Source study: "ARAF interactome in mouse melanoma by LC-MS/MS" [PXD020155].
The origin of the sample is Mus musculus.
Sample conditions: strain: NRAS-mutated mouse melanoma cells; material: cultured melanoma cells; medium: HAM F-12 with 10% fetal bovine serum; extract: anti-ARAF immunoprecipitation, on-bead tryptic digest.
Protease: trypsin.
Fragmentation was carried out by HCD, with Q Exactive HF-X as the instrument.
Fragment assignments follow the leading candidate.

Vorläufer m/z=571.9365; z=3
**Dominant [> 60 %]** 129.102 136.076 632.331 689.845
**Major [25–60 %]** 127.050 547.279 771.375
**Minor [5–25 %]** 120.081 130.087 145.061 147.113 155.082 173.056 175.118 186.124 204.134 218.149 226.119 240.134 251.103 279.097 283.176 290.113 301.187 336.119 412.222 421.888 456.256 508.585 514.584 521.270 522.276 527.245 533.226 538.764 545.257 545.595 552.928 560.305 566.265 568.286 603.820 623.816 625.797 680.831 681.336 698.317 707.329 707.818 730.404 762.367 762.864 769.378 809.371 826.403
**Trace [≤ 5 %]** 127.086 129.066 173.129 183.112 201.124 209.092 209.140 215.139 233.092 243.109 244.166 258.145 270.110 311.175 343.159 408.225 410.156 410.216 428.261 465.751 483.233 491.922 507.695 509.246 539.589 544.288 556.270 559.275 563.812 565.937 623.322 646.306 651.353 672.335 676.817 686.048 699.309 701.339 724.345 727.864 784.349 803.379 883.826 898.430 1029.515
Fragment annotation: immonium F 120.081 | y1-H2O 129.102 | y1-NH3 130.087 | immonium Y 136.076 | a2 145.061 | y1 147.113 | b2 173.056 | y2-H2O 186.124 | y2 204.134 | int DY-CO 251.103 | int DY 279.097 | b3 336.119 | int DGIG 343.159 | y4 408.225 | y15(3+) 514.584 | y11-NH3(2+) 538.764 | y11(2+) 547.279 | y16(3+) 552.928 | parent-H2O(3+) 565.937 | parent-NH3(3+) 566.265 | y12(2+) 603.820 | y13-H2O(2+) 623.322 | y13-NH3(2+) 623.816 | y13(2+) 632.331 | y6 651.353 | y14-NH3(2+) 681.336 | y14(2+) 689.845 | y15-H2O(2+) 762.367 | y15-NH3(2+) 762.864 | y15(2+) 771.375 | b16(2+) 784.349
Candidates:
1) GDYDGIGGRGDRSGFGK (prob. 99%)
Mass error: +0.6 ppm | Bond coverage: 10 of 16 | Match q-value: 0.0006 | From protein: ATP-dependent RNA helicase DDX3X (Ddx3x, Q62167) | Measured neutral mass: 1712.788 Da | Residues whose order the peaks leave open: G7-D11, R12-S13, G14-F15